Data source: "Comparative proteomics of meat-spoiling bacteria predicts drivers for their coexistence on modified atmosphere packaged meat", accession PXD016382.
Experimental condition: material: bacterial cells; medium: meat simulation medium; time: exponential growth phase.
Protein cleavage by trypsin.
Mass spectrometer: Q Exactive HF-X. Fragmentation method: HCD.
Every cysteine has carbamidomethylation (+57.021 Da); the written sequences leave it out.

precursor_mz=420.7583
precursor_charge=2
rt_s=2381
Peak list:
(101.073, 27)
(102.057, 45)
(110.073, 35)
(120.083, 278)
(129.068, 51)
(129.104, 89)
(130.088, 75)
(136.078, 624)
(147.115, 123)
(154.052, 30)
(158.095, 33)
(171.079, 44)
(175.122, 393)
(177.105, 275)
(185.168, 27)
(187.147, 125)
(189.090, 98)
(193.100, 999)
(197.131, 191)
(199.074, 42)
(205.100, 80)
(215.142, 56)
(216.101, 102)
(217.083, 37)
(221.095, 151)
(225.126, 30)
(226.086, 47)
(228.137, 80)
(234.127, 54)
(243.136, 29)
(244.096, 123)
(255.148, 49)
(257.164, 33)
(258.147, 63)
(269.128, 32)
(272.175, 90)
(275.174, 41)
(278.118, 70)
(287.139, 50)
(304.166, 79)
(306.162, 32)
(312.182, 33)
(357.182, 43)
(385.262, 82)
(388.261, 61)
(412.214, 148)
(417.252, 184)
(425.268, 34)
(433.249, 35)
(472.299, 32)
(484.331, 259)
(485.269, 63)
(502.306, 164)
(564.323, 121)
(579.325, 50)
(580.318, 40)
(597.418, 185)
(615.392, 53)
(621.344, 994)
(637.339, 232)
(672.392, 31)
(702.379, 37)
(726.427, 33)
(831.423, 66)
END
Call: NEIVLPR (prob. 0.99)
PTMs: none | Molecular formula: C37H65N11O11 | Error: +18.5 ppm
Fragment annotation: 102.057 (immonium E), 158.095 (y1-NH3), 175.122 (y1), 216.101 (a2), 226.086 (b2-H2O), 244.096 (b2), 255.148 (y2-NH3), 272.175 (y2), 357.182 (b3), 385.262 (y3), 484.331 (y4), 597.418 (y5)